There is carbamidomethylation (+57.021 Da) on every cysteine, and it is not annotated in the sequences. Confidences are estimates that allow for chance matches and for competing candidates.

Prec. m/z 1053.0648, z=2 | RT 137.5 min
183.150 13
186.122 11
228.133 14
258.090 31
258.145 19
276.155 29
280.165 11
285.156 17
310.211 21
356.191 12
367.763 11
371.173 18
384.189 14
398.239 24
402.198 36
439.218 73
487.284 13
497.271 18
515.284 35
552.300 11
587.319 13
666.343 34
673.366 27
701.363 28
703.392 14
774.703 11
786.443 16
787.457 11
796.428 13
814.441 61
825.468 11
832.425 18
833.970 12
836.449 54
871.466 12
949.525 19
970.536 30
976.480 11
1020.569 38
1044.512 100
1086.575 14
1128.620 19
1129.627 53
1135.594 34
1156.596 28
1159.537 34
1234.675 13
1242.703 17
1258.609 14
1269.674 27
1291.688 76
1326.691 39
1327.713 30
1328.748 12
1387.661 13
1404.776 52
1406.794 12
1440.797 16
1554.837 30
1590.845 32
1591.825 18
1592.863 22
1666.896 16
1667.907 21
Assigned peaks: {"y2 +EK": 276.16, "y3 +Y": 439.22, "y4 +I": 552.30, "y5 +N": 666.34, "y7 +GL": 836.45, "y8 +L": 949.53, "y9 +A": 1020.57, "y10 +D": 1135.59, "y11 +V": 1234.68, "y12 +G": 1291.69, "y13 +L": 1404.78, "y14 +W": 1590.85, "b2 +KG": 186.12, "b4 +TD": 402.20, "b5 +L": 515.28, "b6 +W": 701.36, "b7 +L": 814.44, "b8 +G": 871.47, "b9 +V": 970.54, "b11 +DA": 1156.60, "b12 +L": 1269.67, "b13 +G": 1326.69, "b16 +LNI": 1666.90, "b16++": 833.97, "y2-H2O": 258.15, "b4-H2O": 384.19, "b5-H2O": 497.27, "b7-H2O": 796.43, "a5": 487.28, "a6": 673.37, "a7": 786.44, "internal LN": 228.13, "internal GLN": 285.16, "internal LGLN": 398.24, "b16 M+1": 1667.91}
Ranked matches:
1. KGTDLWLGVDALGLNIYEK 0.99
Modifications: none
Mass error: -2.6 ppm
Backbone bonds with an ion: 15 of 18
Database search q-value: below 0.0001
Species: Homo sapiens
Measured neutral mass: 2104.115 Da

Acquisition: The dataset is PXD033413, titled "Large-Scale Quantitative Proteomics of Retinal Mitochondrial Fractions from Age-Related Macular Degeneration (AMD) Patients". The analysed material came from Homo sapiens. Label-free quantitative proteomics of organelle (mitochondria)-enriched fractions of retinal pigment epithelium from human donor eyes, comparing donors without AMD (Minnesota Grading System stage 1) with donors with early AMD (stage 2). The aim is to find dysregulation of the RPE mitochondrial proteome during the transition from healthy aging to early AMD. Sample conditions: material: retinal pigment epithelium, organelle-enriched fraction; clinical group: early AMD (Minnesota Grading System stage 2). Digested with trypsin. Acquisition was done on Orbitrap Fusion Lumos.